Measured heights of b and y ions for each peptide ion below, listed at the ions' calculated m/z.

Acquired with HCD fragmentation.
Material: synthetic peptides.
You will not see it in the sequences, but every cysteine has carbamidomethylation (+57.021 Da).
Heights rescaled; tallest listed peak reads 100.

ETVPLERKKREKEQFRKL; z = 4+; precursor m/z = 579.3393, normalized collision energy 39
132.102 [1] (y1)
231.098 [5] (b2)
260.197 [2] (y2)
416.298 [1] (y3)
497.304 [13] (y11^3+)
549.337 [7] (y12^3+)
563.366 [2] (y4)
592.352 [6] (y13^3+)
619.372 [14] (b10^2+)
630.046 [17] (y14^3+)
662.397 [100] (y15^3+)
681.404 [2] (y10^2+)
691.425 [6] (y5)
695.420 [16] (y16^3+)
728.418 [2] (b17^3+)
729.102 [8] (y17^3+)
745.452 [4] (y11^2+)
820.468 [2] (y6)
1077.605 [2] (y8)

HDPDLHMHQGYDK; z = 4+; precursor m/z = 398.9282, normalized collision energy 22
147.113 [7] (y1)
253.093 [43] (b2)
262.140 [7] (y2)
305.645 [9] (y5^2+)
328.477 [6] (b8^3+)
339.152 [15] (y8^3+)
358.162 [7] (b6^2+)
371.163 [15] (b9^3+)
376.847 [100] (y9^3+)
390.170 [11] (b10^3+)
425.203 [4] (y3)
439.695 [19] (y7^2+)
447.540 [31] (y11^3+)
465.173 [63] (b4)
482.225 [17] (y4)
482.867 [20] (b12^3+)
485.882 [6] (y12^3+)
492.211 [24] (b8^2+)
508.224 [20] (y8^2+)
564.766 [4] (y9^2+)
578.257 [7] (b5)
584.751 [4] (b10^2+)
610.283 [6] (y5)
622.280 [4] (y10^2+)
846.356 [7] (b7)

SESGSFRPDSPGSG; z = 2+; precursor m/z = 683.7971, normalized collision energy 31
163.071 [24] (y2)
217.082 [94] (b2)
220.093 [3] (y3)
304.114 [17] (b3)
317.146 [100] (y4)
361.135 [3] (b4)
404.178 [15] (y5)
448.167 [3] (b5)
525.728 [3] (b10^2+)
574.254 [4] (b11^2+)
575.760 [6] (y12^2+)
602.765 [11] (b12^2+)
616.257 [20] (y7)
646.281 [12] (b13^2+)
751.337 [32] (b7)
772.358 [22] (y8)
919.427 [24] (y9)
963.417 [29] (b9)
1006.459 [19] (y10)
1050.449 [71] (b10)
1063.480 [33] (y11)
1150.512 [94] (y12)
1204.523 [15] (b12)

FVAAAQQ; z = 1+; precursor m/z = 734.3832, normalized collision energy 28
147.076 [27] (y1)
247.144 [15] (b2)
275.135 [100] (y2)
318.181 [25] (b3)
346.172 [44] (y3)
389.218 [34] (b4)
417.209 [29] (y4)
460.255 [32] (b5)
488.246 [32] (y5)
588.314 [20] (b6)

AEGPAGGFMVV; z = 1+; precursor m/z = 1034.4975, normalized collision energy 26
426.198 [7] (b5)
483.220 [9] (b6)
540.241 [15] (b7)
609.307 [4] (y6)
687.310 [48] (b8)
777.396 [24] (y8)
818.350 [69] (b9)
834.418 [47] (y9)
917.419 [100] (b10)

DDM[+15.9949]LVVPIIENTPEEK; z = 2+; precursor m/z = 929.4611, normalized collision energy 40
147.113 [2] (y1)
231.061 [3] (b2)
276.155 [8] (y2)
378.097 [100] (b3)
405.198 [2] (y3)
491.181 [21] (b4)
502.251 [30] (y4)
590.249 [5] (b5)
603.298 [6] (y5)
717.341 [5] (y6)
846.384 [4] (y7)
959.468 [4] (y8)
1169.605 [8] (y10)
1268.673 [2] (y11)

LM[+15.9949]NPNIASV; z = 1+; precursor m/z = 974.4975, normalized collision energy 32
205.118 [8] (y2)
261.127 [71] (b2)
276.155 [3] (y3)
375.170 [97] (b3)
389.239 [7] (y4)
472.222 [14] (b4)
503.282 [1] (y5)
586.265 [71] (b5)
600.335 [100] (y6)
699.349 [76] (b6)
714.378 [17] (y7)
770.387 [31] (b7)
857.419 [8] (b8)

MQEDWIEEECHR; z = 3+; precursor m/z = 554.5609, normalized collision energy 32
175.119 [19] (y1)
236.608 [2] (y3^2+)
260.106 [20] (b2)
301.129 [2] (y4^2+)
312.178 [8] (y2)
365.650 [4] (y5^2+)
389.149 [5] (b3)
430.172 [9] (y6^2+)
472.209 [20] (y3)
486.714 [13] (y7^2+)
504.176 [6] (b4)
579.753 [11] (y8^2+)
601.251 [29] (y4)
637.267 [11] (y9^2+)
690.255 [8] (b5)
701.788 [19] (y10^2+)
730.294 [53] (y5)
765.818 [5] (y11^2+)
803.339 [2] (b6)
859.336 [100] (y6)
972.420 [33] (y7)
1158.500 [5] (y8)
1273.527 [4] (y9)

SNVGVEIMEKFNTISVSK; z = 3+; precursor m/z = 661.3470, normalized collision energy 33
147.113 [9] (y1)
202.082 [100] (b2)
234.145 [27] (y2)
301.151 [10] (b3)
333.213 [7] (y3)
358.172 [6] (b4)
420.245 [21] (y4)
512.295 [5] (y9^2+)
533.329 [4] (y5)
576.817 [3] (y10^2+)
634.377 [5] (y6)
642.337 [12] (y11^2+)
698.879 [11] (y12^2+)
748.420 [11] (y7)
763.400 [17] (y13^2+)
812.934 [6] (y14^2+)
841.445 [32] (y15^2+)
890.979 [10] (y16^2+)
895.488 [20] (y8)
1023.583 [11] (y9)
1152.626 [11] (y10)
1283.666 [11] (y11)
1396.750 [3] (y12)

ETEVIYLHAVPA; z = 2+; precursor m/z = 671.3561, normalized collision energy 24
187.108 [100] (y2)
231.098 [2] (b2)
360.140 [4] (b3)
459.209 [4] (b4)
528.772 [4] (b9^2+)
556.311 [6] (y10^2+)
572.293 [2] (b5)
770.420 [4] (y7)
883.504 [6] (y8)
985.499 [5] (b8)
1056.536 [13] (b9)
1111.615 [3] (y10)
1155.604 [70] (b10)

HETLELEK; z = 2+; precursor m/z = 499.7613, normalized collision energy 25
147.113 [60] (y1)
267.109 [87] (b2)
276.155 [31] (y2)
389.239 [26] (y3)
481.241 [11] (b4)
518.282 [6] (y4)
610.283 [49] (b5)
631.366 [22] (y5)
723.367 [43] (b6)
732.414 [100] (y6)
852.410 [67] (b7)
861.456 [99] (y7)

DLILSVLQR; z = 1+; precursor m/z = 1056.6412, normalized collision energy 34
175.119 [90] (y1)
229.118 [27] (b2)
303.178 [10] (y2)
342.202 [62] (b3)
416.262 [13] (y3)
455.286 [22] (b4)
515.330 [8] (y4)
542.318 [20] (b5)
602.362 [9] (y5)
641.387 [14] (b6)
715.446 [7] (y6)
754.471 [9] (b7)
882.529 [4] (b8)
941.614 [100] (y8)

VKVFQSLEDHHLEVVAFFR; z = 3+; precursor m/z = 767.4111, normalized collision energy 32
175.119 [34] (y1)
228.171 [72] (b2)
322.187 [4] (y2)
327.239 [44] (b3)
469.256 [12] (y3)
474.307 [6] (b4)
540.293 [26] (y4)
559.311 [40] (y9^2+)
627.841 [48] (y10^2+)
639.361 [24] (y5)
660.838 [12] (b11^2+)
685.354 [6] (y11^2+)
717.380 [10] (b12^2+)
738.430 [38] (y6)
749.875 [14] (y12^2+)
781.902 [12] (b13^2+)
806.418 [16] (y13^2+)
849.934 [50] (y14^2+)
867.472 [66] (y7)
913.963 [26] (y15^2+)
916.489 [6] (b16^2+)
980.556 [80] (y8)
987.497 [100] (y16^2+)
1037.031 [100] (y17^2+)
1046.552 [20] (b9)
1117.615 [36] (y9)
1183.611 [14] (b10)
1254.674 [20] (y10)
1369.701 [6] (y11)

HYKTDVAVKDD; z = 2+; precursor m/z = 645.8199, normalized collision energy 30
301.130 [100] (b2)
377.167 [97] (y3)
408.206 [13] (b7^2+)
429.224 [7] (b3)
457.740 [17] (b8^2+)
476.235 [30] (y4)
521.788 [42] (b9^2+)
530.272 [5] (b4)
547.272 [10] (y5)
577.290 [16] (y10^2+)
579.301 [86] (b10^2+)
645.299 [53] (b5)
744.367 [20] (b6)
815.405 [52] (b7)
862.415 [19] (y8)
914.473 [94] (b8)
990.510 [56] (y9)
1153.573 [26] (y10)